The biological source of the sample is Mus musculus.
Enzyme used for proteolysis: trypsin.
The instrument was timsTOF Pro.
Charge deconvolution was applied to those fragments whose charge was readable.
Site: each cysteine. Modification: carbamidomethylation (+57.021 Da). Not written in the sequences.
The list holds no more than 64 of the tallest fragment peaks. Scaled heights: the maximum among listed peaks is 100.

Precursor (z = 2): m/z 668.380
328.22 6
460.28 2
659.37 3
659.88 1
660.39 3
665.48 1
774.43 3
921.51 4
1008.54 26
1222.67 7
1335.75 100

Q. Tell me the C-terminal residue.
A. Lysine, written K.

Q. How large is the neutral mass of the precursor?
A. That works out to 1334.745 Da: (m/z − 1.00728) × 2.

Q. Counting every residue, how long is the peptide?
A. A total of 11 residues.

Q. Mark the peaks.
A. b2 (328.22) | y4 (460.28) | y6 (660.39) | y7 (774.43) | y8 (921.51) | y9 (1008.54) | y10 (1222.67) | p (1335.75)

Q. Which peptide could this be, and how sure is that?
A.
#1 LK[hydroxyisobutyryl]SFNLSALEK [0.90]

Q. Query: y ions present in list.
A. y4, y6, y7, y8, y9 and y10.

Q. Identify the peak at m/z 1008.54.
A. The signal at m/z 1008.54 is annotated y9: the last 9 residues (SFNLSALEK), charge 1+.

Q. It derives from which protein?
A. Acylamino-acid-releasing enzyme (Apeh, Q8R146), residues 130 to 140.